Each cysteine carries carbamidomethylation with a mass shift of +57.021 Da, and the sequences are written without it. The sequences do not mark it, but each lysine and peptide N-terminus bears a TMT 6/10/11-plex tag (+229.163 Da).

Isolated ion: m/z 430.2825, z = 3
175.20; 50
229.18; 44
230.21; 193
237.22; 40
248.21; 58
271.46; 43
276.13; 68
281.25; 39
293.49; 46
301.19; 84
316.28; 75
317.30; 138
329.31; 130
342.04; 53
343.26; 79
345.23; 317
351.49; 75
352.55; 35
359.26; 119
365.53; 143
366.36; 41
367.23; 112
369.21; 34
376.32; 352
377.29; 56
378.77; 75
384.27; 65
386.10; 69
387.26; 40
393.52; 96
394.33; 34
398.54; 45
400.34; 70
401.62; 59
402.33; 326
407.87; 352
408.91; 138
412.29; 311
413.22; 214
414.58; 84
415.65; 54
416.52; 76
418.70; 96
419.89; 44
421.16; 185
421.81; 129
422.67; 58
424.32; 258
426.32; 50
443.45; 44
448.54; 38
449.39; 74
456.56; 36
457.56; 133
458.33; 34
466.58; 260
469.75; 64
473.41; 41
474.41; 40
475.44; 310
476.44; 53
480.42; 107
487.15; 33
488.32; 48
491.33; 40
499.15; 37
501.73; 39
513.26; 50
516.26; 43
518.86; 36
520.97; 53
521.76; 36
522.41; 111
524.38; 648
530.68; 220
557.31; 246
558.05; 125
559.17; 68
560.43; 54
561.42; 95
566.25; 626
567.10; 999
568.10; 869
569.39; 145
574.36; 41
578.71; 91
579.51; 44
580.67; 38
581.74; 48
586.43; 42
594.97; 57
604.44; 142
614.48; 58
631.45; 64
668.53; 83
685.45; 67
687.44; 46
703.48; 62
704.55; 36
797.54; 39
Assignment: RSIVEVK - 99%
Molecular formula: C52[13C]8H107N13[15N]2O15
Theoretical neutral mass: 1287.8280 Da
Explained intensity: 17%
Bond coverage: 5 of 6
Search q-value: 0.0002
Protein match: SH3 and PX domain-containing protein 2B (SH3PXD2B, A1X283)
Precursor neutral mass: 1287.826 Da
Order taken from the database: R1-S2
Labelled peaks:
mz,ion
359.26,y1-NH3+
376.32,y1+
377.29,y1+ M+1
407.87,b5++
424.32,prec-H2O+++
457.56,b6++
473.41,b2+
475.44,y2+
476.44,y2+ M+1
569.39,b3-NH3+
604.44,y3+
703.48,y4+
704.55,y4+ M+1

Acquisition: The biological source of the sample is Homo sapiens. The proteins had been digested by trypsin. Measured on Orbitrap Fusion Lumos (CID). Fragment masses are of low resolution, good to about 0.5 m/z.